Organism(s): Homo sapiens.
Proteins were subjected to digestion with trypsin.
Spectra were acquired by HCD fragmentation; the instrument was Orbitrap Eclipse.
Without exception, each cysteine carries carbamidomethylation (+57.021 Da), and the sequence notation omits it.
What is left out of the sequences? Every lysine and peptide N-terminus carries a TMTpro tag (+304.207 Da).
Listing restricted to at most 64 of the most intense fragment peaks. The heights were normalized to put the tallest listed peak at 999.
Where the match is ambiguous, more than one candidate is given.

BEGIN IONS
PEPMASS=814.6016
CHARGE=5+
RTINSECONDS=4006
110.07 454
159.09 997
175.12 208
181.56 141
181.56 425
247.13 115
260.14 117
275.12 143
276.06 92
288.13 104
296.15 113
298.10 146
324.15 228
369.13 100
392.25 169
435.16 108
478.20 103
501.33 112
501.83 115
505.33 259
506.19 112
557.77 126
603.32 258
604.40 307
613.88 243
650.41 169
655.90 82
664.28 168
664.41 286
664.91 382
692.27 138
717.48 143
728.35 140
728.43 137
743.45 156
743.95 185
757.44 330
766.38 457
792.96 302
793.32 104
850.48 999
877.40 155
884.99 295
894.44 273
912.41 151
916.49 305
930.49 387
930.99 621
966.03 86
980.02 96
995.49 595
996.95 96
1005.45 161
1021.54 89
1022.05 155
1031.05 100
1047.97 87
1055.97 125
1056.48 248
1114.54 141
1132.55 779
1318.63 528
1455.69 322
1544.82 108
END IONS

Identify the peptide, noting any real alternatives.
SLVLQRPQTWADCVTWACHHWHTQYSNNIR [99%]

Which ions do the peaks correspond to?
110.07 = imm(H) | 159.09 = imm(W) | 175.12 = y1 | 247.13 = int HH-28 | 260.14 = int TW-28 | 275.12 = int HH | 276.06 = int DC | 288.13 = int TW | 296.15 = int HW-28 | 298.10 = int CH | 324.15 = int HW | 369.13 = int ACH | 392.25 = b1 | 435.16 = int CHH | 501.33 = b6^2+ | 501.83 = b6^2+ isotope | 505.33 = b2 | 506.19 = int ACHH | 557.77 = y9-18^2+ | 603.32 = y5 | 604.40 = b3 | 613.88 = b8^2+ | 664.41 = b9^2+ | 664.91 = b9^2+ isotope | 717.48 = b4 | 728.35 = y11^2+ | 757.44 = b10^2+ | 766.38 = y6 | 792.96 = b11^2+ | 850.48 = b12^2+ | 894.44 = y7 | 912.41 = y14^2+ | 930.49 = b13^2+ | 930.99 = b13^2+ isotope | 980.02 = b14^2+ | 995.49 = y8 | 996.95 = y15-17^2+ | 1005.45 = y15^2+ | 1021.54 = b15-18^2+ | 1022.05 = b15-18^2+ isotope | 1055.97 = y16^2+ | 1056.48 = y16^2+ isotope | 1114.54 = y9-18 | 1132.55 = y9 | 1318.63 = y10 | 1455.69 = y11

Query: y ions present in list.
y1, y5, y6, y7, y8, y9, y10, y11, y14, y15 and y16.

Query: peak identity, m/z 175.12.
The peak at m/z 175.12 is the ion y1, which here means the last residue (R), charge 1+.

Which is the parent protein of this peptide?
Ubiquitin-like modifier-activating enzyme 1 (UBA1, P22314), residues 694 to 723.